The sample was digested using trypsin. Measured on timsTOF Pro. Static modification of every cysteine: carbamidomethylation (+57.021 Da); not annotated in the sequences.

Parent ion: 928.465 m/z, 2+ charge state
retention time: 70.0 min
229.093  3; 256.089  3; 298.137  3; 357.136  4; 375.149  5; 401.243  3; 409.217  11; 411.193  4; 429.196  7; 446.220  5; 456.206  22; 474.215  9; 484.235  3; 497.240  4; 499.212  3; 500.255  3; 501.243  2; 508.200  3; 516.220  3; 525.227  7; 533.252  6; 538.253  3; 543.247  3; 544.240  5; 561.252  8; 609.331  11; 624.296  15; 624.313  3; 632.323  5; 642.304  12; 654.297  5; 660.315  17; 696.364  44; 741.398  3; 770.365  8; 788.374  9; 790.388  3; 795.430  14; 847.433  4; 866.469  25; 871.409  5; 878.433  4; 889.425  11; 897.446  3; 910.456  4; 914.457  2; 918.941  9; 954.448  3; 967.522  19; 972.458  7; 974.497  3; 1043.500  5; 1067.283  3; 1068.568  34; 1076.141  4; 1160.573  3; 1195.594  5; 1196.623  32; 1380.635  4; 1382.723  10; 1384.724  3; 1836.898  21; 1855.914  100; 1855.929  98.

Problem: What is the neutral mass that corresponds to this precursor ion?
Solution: 1854.915 Da, where the mass equals 2 times (m/z − 1.00728).

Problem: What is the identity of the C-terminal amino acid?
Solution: The residue is arginine (R).

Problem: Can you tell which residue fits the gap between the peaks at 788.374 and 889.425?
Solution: The spacing comes out at 101.051. That corresponds to threonine (T), residue mass 101.048.

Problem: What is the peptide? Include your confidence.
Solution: TGDTVSVQTTAVSSIFSR (90%)

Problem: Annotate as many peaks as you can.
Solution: [(1855.929, "p"), (696.364, "y6"), (1068.568, "y10"), (1196.623, "y11"), (866.469, "y8"), (456.206, "b5-H2O"), (967.522, "y9"), (660.315, "b7"), (795.430, "y7"), (642.304, "b7-H2O"), (609.331, "y5"), (409.217, "y3"), (889.425, "b9"), (1382.723, "y13"), (474.215, "b5"), (788.374, "b8"), (561.252, "b6"), (770.365, "b8-H2O"), (972.458, "b10-H2O"), (533.252, "a6"), (446.220, "a5"), (871.409, "b9-H2O"), (1043.500, "b11-H2O"), (375.149, "b4"), (632.323, "a7"), (357.136, "b4-H2O"), (256.089, "b3-H2O"), (741.398, "y14++"), (1160.573, "b12")]